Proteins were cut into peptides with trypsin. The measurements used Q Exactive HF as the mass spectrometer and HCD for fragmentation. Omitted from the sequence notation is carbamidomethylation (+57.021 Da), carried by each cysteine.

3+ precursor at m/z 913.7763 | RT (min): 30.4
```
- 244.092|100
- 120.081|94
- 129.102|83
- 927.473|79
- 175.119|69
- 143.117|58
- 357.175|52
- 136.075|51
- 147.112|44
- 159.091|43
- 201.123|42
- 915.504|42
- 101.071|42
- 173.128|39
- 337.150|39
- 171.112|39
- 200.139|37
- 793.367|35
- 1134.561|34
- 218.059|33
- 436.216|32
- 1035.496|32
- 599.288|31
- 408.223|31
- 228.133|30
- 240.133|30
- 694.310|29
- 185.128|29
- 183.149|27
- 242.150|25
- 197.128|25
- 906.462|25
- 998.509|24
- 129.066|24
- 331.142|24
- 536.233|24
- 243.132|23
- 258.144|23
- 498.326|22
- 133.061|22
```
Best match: DQILEAVAAM[+15.9949]SVM[+15.9949]DVVELVSAMEEK (confidence 90%)
Chemical formula: C115H195N27O43S3
Calculated monoisotopic mass: 2738.3064 Da
Measured neutral mass: 2738.307 Da
Residues whose order the peaks leave open: D1-Q2, L4-V15, S20-A21, M22-E24
Ions assigned: 147.11 (y1+), 536.23 (y4+), 694.31 (y6+), 793.37 (y7+), 906.46 (y8+), 1035.50 (y9+), 1134.56 (y10+), 244.09 (b2+), 357.18 (b3+), 129.10 (y1-H2O+), 258.14 (y2-H2O+), 242.15 (AVA internal), 101.07 (imm Q)